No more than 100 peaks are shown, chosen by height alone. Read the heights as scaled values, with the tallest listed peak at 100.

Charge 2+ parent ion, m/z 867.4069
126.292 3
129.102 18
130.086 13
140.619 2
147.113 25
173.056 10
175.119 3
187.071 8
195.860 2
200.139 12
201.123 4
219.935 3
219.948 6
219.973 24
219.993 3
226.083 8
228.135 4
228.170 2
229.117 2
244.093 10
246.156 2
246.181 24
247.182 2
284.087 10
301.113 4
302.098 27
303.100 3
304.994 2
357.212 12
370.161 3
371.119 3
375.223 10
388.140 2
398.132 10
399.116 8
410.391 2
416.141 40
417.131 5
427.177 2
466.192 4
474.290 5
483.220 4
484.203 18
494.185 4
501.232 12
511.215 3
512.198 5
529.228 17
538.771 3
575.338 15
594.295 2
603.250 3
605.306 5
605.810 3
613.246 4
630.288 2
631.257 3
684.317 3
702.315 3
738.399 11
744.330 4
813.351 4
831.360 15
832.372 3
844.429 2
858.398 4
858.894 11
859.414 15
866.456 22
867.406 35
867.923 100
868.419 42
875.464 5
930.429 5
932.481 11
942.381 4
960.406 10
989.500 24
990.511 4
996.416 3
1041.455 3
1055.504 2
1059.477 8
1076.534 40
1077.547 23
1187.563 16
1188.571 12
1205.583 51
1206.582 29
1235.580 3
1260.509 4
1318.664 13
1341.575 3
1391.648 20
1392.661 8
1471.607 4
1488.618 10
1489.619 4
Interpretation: DGENIESGGHYTVEVK
How sure: near certain
Modified residues: none
Calculated monoisotopic mass: 1732.7904 Da
Precursor error: +5.1 ppm
Intensity explained: 62%
From protein: Bent, isoform F (bt, D1YSG0)
Position in protein: 7780-7795
Neutral mass: 1732.799 Da
Explained peaks:
| m/z | ion |
|---|---|
| 1205.58 | y11 |
| 416.14 | b4 |
| 1076.53 | y10 |
| 867.41 | p^2 |
| 1206.58 | y11 M+1 |
| 302.10 | b3 |
| 147.11 | y1 |
| 989.50 | y9 |
| 246.18 | y2 |
| 1077.55 | y10 M+1 |
| 129.10 | y1-H2O |
| 529.23 | b5 |
| 1187.56 | y11-H2O |
| 575.34 | y5 |
| 1318.66 | y12 |
| 130.09 | y1-NH3 |
| 357.21 | y3-H2O |
| 1188.57 | y11-H2O M+1 |
| 200.14 | int(NI-CO) |
| 501.23 | a5 |
| 858.89 | p-NH3^2 |
| 738.40 | y6 |
| 932.48 | y8 |
| 284.09 | b3-H2O |
| 173.06 | b2 |
| 398.13 | b4-H2O |
| 1488.62 | b14 |
| 244.09 | int(EN) |
| 375.22 | y3 |
| 399.12 | b4-NH3 |
| 226.08 | int(EN-H2O) |
| 187.07 | int(GE) |
| 512.20 | b5-NH3 |
| 474.29 | y4 |
| 875.46 | y7 |
| 301.11 | int(GEN) |
| 1489.62 | b14 M+1 |
| 201.12 | int(TV) |
| 228.14 | int(NI) |
| 1471.61 | b14-NH3 |
| 1260.51 | b12 |
| 858.40 | p-H2O^2 |
| 990.51 | y9 M+1 |
| 1341.58 | b13-H2O |
| 303.10 | b3 M+1 |
| 511.22 | b5-H2O |
| 538.77 | y10^2 |
| 594.30 | y11-H2O^2 |
| 247.18 | y2 M+1 |
| 229.12 | int(VE) |
| 228.17 | y2-H2O |

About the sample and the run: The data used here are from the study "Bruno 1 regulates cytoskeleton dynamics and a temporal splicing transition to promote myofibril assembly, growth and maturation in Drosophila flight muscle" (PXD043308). Source species: Drosophila melanogaster. Conditions of this sample: material: flight muscle. The digest was prepared with trypsin. Which instrument and fragmentation? Q Exactive HF and HCD.